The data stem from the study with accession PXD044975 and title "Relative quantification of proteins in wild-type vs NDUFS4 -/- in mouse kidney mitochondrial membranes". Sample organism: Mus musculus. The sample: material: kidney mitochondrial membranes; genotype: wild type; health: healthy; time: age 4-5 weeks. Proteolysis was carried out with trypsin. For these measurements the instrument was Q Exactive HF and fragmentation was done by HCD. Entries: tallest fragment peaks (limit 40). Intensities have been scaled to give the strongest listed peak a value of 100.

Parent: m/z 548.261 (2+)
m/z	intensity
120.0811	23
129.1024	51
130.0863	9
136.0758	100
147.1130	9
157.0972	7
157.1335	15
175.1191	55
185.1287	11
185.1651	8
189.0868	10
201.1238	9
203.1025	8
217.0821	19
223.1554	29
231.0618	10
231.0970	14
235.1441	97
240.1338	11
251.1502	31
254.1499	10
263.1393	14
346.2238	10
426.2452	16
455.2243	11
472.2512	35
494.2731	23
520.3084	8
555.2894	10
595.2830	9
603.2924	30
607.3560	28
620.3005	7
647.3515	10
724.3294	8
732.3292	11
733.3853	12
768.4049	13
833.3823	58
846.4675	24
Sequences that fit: {"YVTEMPAER": 0.99}
PTMs: none
Formula: C47H74N12O16S
Calculated mass: 1094.5066 Da
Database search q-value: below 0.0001
Source protein: Short-chain specific acyl-CoA dehydrogenase, mitochondrial (Acads, Q07417)
Position in protein: 372-380
Organism: Mus musculus
Measured neutral mass: 1094.507 Da
Fragment ions: 136.0758 = imm Y | 235.1441 = a2 | 833.3823 = y7 | 175.1191 = y1 | 472.2512 = y4 | 603.2924 = y5 | 263.1393 = b2 | 231.0970 = int(TE) | 732.3292 = y6 | 455.2243 = y4-NH3 | 201.1238 = int(VT) | 203.1025 = int(TE-CO)